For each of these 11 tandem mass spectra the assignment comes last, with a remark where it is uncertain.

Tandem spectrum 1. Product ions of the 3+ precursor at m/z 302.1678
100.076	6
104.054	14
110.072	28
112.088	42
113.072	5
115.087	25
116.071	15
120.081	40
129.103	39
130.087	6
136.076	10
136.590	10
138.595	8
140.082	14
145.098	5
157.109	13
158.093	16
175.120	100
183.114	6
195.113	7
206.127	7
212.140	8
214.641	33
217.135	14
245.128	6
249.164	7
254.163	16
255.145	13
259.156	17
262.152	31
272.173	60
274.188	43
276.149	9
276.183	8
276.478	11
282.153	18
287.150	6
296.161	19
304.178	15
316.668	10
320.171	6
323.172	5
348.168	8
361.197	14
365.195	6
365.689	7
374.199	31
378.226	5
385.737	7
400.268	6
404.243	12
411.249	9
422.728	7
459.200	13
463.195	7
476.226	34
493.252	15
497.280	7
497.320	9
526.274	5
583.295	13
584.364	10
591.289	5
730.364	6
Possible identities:
- RFGDRPR via the M+1 peak | 0.99
Annotation: 175.12 y1+, 272.17 y2+, 136.59 y2++, 214.64 y3++, 374.20 y6++, 304.18 b2+, 361.20 b3+, 476.23 b4+, 316.67 b5++, 365.20 b6++, 157.11 y1-H2O+, 158.09 y1-NH3+, 254.16 y2-H2O+, 255.15 y2-NH3+, 411.25 y3-NH3+, 206.13 y3-NH3++, 526.27 y4-NH3+, 583.30 y5-NH3+, 730.36 y6-NH3+, 365.69 y6-NH3++, 287.15 b2-NH3+, 459.20 b4-NH3+, 276.18 a2+, 296.16 parent-NH3+++, 112.09 immonium R-NH3, 120.08 immonium F

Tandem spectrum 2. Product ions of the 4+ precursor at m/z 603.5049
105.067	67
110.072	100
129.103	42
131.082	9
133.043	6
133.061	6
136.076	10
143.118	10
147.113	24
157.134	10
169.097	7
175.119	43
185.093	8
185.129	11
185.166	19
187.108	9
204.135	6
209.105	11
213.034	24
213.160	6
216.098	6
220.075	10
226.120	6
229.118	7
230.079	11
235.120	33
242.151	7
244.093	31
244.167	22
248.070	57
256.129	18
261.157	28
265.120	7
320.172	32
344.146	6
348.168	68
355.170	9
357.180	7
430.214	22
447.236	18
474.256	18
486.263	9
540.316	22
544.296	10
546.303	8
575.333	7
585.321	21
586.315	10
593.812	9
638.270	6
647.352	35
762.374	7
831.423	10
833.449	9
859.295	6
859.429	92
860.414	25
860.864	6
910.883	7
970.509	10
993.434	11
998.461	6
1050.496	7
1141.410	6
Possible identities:
- SC[Carbamidomethyl]VDQTGNC[Carbamidomethyl]SGHGTC[Carbamidomethyl]VDKWGGK via the M+1 peak | 0.65
- SC[Carbamidomethyl]VDQTGN[Deamidated]C[Carbamidomethyl]SGHGTC[Carbamidomethyl]VDKWGGK | 0.20
Annotation (first sequence): 147.11 y1+, 204.14 y2+, 261.16 y3+, 131.08 y3++, 447.24 y4+, 575.33 y5+, 1050.50 y9+, 248.07 b2+, 129.10 y1-H2O+, 187.11 y2-NH3+, 430.21 y4-NH3+, 220.08 a2+, 110.07 immonium H, 133.04 immonium C(cam)

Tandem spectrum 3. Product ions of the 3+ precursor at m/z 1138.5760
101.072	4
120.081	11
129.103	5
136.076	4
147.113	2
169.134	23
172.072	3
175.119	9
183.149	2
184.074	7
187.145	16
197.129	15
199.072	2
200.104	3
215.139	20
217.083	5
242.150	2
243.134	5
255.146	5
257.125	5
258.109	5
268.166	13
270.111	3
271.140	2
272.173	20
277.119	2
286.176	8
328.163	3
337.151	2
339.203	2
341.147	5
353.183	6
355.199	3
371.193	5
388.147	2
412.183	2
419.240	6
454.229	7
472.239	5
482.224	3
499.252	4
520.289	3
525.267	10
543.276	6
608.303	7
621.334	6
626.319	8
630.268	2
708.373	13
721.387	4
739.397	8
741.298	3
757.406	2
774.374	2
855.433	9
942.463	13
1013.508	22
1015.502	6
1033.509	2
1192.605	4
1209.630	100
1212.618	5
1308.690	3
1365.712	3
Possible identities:
- TLAADATLFELAQQLESENGVPVASFSTTFPR via the M+3 peak | 0.50
- TLAADATLFELAQQLESEN[Deamidated]GVPVASFSTTFPR via the M+2 peak | 0.45
Annotation (first sequence): 175.12 y1+, 272.17 y2+, 419.24 y3+, 520.29 y4+, 621.33 y5+, 708.37 y6+, 855.43 y7+, 942.46 y8+, 1013.51 y9+, 1209.63 y11+, 1308.69 y12+, 1365.71 y13+, 215.14 b2+, 286.18 b3+, 472.24 b5+, 543.28 b6+, 757.41 b8+, 1033.51 b10+, 255.15 y2-NH3+, 1192.61 y11-NH3+, 197.13 b2-H2O+, 268.17 b3-H2O+, 339.20 b4-H2O+, 454.23 b5-H2O+, 525.27 b6-H2O+, 626.32 b7-H2O+, 739.40 b8-H2O+, 1015.50 b10-H2O+, 187.15 a2+, 172.07 int(NG), 199.07 int(ES-H2O), 200.10 int(AQ), 217.08 int(ES), 242.15 int(QL), 243.13 int(EL), 257.13 int(QQ), 258.11 int(AAD), 271.14 int(NGV), 277.12 int(FE), 328.16 int(AQQ), 353.18 int(QLE-H2O), 355.20 int(PVAS), 371.19 int(QLE), 388.15 int(SENG), 499.25 int(QQLE), 101.07 immonium Q, 120.08 immonium F

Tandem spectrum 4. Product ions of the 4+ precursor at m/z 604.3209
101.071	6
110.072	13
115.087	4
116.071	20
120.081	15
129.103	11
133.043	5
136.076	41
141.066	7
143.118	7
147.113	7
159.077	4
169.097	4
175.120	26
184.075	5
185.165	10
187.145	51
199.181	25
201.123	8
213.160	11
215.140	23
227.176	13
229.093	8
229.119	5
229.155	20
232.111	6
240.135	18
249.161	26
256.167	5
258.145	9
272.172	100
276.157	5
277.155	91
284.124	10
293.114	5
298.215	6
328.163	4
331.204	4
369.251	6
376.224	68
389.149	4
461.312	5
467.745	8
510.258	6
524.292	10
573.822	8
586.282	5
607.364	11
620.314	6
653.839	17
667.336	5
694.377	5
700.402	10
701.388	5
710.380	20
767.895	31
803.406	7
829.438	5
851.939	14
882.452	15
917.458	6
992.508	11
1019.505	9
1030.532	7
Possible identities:
- IIAAIDNPADIC[Carbamidomethyl]VISARPYGQR via the M+1 peak | 0.90
- IIAAIDN[Deamidated]PADIC[Carbamidomethyl]VISARPYGQR | 0.10
Annotation (first sequence): 175.12 y1+, 620.31 y5+, 467.75 y8++, 524.29 y9++, 573.82 y10++, 653.84 y11++, 710.38 y12++, 767.90 y13++, 803.41 y14++, 851.94 y15++, 227.18 b2+, 298.22 b3+, 369.25 b4+, 917.46 y8-NH3+, 1030.53 y9-NH3+, 701.39 y12-H2O++, 694.38 b7-NH3+, 199.18 a2+, 256.17 int(IAA), 284.12 int(PAD), 389.15 int(DIC[Carbamidomethyl]), 101.07 immonium Q, 133.04 immonium C(cam), 136.08 immonium Y

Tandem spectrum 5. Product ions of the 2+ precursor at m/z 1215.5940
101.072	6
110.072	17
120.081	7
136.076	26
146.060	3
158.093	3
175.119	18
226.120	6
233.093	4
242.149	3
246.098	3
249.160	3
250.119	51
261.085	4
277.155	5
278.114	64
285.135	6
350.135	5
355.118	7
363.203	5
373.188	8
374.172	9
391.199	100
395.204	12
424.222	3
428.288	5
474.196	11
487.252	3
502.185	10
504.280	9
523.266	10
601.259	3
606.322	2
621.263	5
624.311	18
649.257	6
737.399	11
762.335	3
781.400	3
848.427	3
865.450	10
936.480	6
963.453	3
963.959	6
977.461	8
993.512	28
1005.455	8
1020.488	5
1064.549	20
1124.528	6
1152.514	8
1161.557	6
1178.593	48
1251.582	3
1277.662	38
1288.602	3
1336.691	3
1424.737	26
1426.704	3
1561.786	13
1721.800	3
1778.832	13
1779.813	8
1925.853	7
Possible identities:
- NYLLFGC[Carbamidomethyl]HFVNAGAQLTQGYR via the M+1 peak | 0.99
Annotation: 175.12 y1+, 395.20 y3+, 523.27 y4+, 624.31 y5+, 737.40 y6+, 865.45 y7+, 936.48 y8+, 993.51 y9+, 1064.55 y10+, 1178.59 y11+, 1277.66 y12+, 1424.74 y13+, 1561.79 y14+, 781.40 y14++, 1721.80 y15+, 1778.83 y16+, 963.45 y17++, 278.11 b2+, 391.20 b3+, 504.28 b4+, 1005.46 b8+, 1152.51 b9+, 1251.58 b10+, 158.09 y1-NH3+, 848.43 y7-NH3+, 1161.56 y11-NH3+, 261.09 b2-NH3+, 373.19 b3-H2O+, 374.17 b3-NH3+, 487.25 b4-NH3+, 250.12 a2+, 363.20 a3+, 977.46 a8+, 1124.53 a9+, 242.15 int(QL), 249.16 int(YL-CO), 277.16 int(YL), 285.14 int(HF), 355.12 int(GC[Carbamidomethyl]H), 502.19 int(FGC[Carbamidomethyl]H), 101.07 immonium Q, 110.07 immonium H, 120.08 immonium F, 136.08 immonium Y, 963.96 y17++ isotope

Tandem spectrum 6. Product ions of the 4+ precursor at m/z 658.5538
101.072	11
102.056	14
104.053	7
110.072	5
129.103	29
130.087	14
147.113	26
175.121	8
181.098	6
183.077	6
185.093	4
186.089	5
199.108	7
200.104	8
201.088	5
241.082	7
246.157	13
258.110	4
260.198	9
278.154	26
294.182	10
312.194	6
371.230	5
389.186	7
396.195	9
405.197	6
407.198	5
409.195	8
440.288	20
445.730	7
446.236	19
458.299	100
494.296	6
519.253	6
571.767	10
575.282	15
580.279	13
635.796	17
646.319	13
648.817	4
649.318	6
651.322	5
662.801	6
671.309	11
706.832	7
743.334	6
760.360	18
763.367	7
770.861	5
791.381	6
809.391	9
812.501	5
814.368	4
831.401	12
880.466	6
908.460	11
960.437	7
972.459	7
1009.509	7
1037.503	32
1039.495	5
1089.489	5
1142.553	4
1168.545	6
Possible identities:
- KFEAEHTQGNQAAQEEANAEAEAR via the M+2 peak | 0.99
Annotation: 175.12 y1+, 246.16 y2+, 446.24 y4+, 575.28 y5+, 646.32 y6+, 760.36 y7+, 831.40 y8+, 960.44 y9+, 1089.49 y10+, 571.77 b10++, 635.80 b11++, 671.31 b12++, 706.83 b13++, 770.86 b14++, 743.33 y7-NH3+, 814.37 y8-NH3+, 407.20 y8-H2O++, 662.80 b12-NH3++, 101.07 immonium Q, 102.06 immonium E, 110.07 immonium H

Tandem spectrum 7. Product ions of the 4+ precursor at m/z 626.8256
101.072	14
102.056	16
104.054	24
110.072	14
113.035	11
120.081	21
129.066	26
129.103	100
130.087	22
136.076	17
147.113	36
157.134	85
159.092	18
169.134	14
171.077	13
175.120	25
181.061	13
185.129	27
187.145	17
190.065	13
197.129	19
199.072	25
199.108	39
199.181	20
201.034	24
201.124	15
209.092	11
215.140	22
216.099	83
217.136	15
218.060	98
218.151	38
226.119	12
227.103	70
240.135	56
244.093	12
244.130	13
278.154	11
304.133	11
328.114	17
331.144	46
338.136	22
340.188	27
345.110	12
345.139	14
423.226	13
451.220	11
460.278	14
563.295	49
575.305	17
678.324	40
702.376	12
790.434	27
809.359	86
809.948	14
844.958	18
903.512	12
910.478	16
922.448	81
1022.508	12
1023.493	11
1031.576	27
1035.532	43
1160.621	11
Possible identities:
- TNEPEIMATIDKEGAISKDLEAK via the M+1 peak | 0.99
Annotation: 147.11 y1+, 218.15 y2+, 460.28 y4+, 575.31 y5+, 790.43 y7+, 903.51 y8+, 1031.58 y10+, 1160.62 y11+, 702.38 y13++, 844.96 y16++, 910.48 y17++, 216.10 b2+, 345.14 b3+, 1022.51 b19++, 129.10 y1-H2O+, 130.09 y1-NH3+, 201.12 y2-NH3+, 199.07 b2-NH3+, 328.11 b3-NH3+, 304.13 int(MAT), 340.19 int(PEI), 102.06 immonium E, 104.05 immonium M

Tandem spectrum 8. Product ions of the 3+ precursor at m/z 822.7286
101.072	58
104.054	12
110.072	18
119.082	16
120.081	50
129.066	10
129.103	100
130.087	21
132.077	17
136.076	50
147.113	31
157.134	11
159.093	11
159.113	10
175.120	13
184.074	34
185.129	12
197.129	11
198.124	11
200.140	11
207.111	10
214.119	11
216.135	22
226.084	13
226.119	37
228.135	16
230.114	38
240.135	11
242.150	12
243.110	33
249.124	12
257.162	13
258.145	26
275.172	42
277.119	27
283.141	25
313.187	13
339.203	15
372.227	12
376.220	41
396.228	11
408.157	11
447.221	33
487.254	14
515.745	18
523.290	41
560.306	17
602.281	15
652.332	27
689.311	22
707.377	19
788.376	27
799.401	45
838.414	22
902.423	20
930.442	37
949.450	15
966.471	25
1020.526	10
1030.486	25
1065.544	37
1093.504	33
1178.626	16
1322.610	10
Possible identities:
- SKGVDDSVNQLTQYMFEFTQK via the M+1 peak | 0.99
Annotation: 147.11 y1+, 275.17 y2+, 376.22 y3+, 523.29 y4+, 652.33 y5+, 799.40 y6+, 930.44 y7+, 1093.50 y8+, 1322.61 y10+, 216.14 b2+, 372.23 b4+, 487.25 b5+, 602.28 b6+, 689.31 b7+, 788.38 b8+, 902.42 b9+, 1030.49 b10+, 515.75 b10++, 129.10 y1-H2O+, 130.09 y1-NH3+, 257.16 y2-H2O+, 258.15 y2-NH3+, 198.12 b2-H2O+, 214.12 int(VN), 230.11 int(TQ), 242.15 int(QL), 243.11 int(NQ), 249.12 int(FT), 277.12 int(FE), 408.16 int(MFE), 101.07 immonium Q, 104.05 immonium M, 120.08 immonium F, 136.08 immonium Y

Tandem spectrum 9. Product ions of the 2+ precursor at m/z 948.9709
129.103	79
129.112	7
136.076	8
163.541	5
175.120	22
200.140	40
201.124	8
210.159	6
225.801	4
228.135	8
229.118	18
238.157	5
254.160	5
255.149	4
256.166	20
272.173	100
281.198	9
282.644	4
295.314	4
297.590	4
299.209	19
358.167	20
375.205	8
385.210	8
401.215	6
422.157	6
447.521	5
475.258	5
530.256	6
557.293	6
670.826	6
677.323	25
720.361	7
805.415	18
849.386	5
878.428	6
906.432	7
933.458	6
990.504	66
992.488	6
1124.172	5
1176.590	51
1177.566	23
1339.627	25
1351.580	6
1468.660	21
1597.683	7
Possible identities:
- AKVEEYWGQKFEEPR via the M+1 peak | 0.99
Annotation: 175.12 y1+, 272.17 y2+, 401.22 y3+, 530.26 y4+, 677.32 y5+, 805.42 y6+, 990.50 y8+, 1176.59 y9+, 1339.63 y10+, 1468.66 y11+, 200.14 b2+, 299.21 b3+, 557.29 b5+, 720.36 b6+, 906.43 b7+, 254.16 y2-H2O+, 255.15 y2-NH3+, 281.20 b3-H2O+, 201.12 int(VE-CO), 229.12 int(VE), 422.16 int(EEY), 129.11 immonium R, 136.08 immonium Y

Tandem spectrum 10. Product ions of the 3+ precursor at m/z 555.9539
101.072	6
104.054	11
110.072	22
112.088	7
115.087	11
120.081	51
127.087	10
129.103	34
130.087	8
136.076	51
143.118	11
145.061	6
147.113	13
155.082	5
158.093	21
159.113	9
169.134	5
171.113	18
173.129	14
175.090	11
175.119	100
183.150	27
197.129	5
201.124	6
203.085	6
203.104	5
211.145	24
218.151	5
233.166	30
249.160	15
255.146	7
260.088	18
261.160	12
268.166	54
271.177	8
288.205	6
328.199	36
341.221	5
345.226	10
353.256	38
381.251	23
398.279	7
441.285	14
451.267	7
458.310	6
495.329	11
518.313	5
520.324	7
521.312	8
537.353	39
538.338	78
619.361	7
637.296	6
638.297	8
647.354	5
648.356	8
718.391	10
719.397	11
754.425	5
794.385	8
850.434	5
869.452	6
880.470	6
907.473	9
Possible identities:
- LFYLGAMDAGHKVDK via the M+1 peak | 0.50
Annotation: 147.11 y1+, 754.43 y7+, 869.45 y8+, 261.16 b2+, 129.10 y1-H2O+, 130.09 y1-NH3+, 647.35 b6-H2O+, 233.17 a2+, 104.05 immonium M, 110.07 immonium H, 120.08 immonium F, 136.08 immonium Y, 648.36 b6-H2O+ isotope

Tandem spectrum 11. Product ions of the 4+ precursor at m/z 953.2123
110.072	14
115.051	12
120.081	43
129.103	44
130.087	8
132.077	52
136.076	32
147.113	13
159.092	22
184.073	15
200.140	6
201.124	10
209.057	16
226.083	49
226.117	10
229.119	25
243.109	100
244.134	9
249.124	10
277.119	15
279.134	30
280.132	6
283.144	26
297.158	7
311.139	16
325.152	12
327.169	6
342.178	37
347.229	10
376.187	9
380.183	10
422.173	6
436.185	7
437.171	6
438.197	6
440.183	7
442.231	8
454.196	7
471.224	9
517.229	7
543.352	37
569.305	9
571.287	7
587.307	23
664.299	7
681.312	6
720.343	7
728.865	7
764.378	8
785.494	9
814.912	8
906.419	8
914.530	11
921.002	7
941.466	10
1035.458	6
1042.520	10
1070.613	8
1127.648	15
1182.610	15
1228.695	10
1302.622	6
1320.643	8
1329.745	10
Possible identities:
- NQVEFYFSDSNLPTDKFMWETTGGVENKPVSLK via the M+2 peak | 0.80
- NQVEFYFSDSN[Deamidated]LPTDKFMWETTGGVENKPVSLK via the M+1 peak | 0.10
Annotation (first sequence): 147.11 y1+, 347.23 y3+, 543.35 y5+, 785.49 y7+, 914.53 y8+, 1070.61 y10+, 1127.65 y11+, 1228.70 y12+, 1329.75 y13+, 1182.61 y21++, 243.11 b2+, 342.18 b3+, 471.22 b4+, 129.10 y1-H2O+, 130.09 y1-NH3+, 226.08 b2-NH3+, 325.15 b3-NH3+, 454.20 b4-NH3+, 115.05 int(GG), 201.12 int(SL), 229.12 int(VE), 249.12 int(EF-CO), 277.12 int(EF), 283.14 int(FY-CO), 311.14 int(FY), 376.19 int(VEF), 422.17 int(EFY-H2O), 437.17 int(FSDS), 440.18 int(EFY), 442.23 int(PTDK), 720.34 int(PTDKFM), 120.08 immonium F, 136.08 immonium Y, 159.09 immonium W

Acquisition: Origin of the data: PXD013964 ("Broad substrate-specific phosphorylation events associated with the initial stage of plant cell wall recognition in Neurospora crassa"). Source organism: Neurospora crassa. Sample conditions: strain: FGSC 2489; genotype: wild type; medium: Vogel's salts, pre-grown on 2% sucrose; treatment: D-xylose; dose: 2 mM; time: 2 minute. Digest: trypsin. Source instrument: Q Exactive.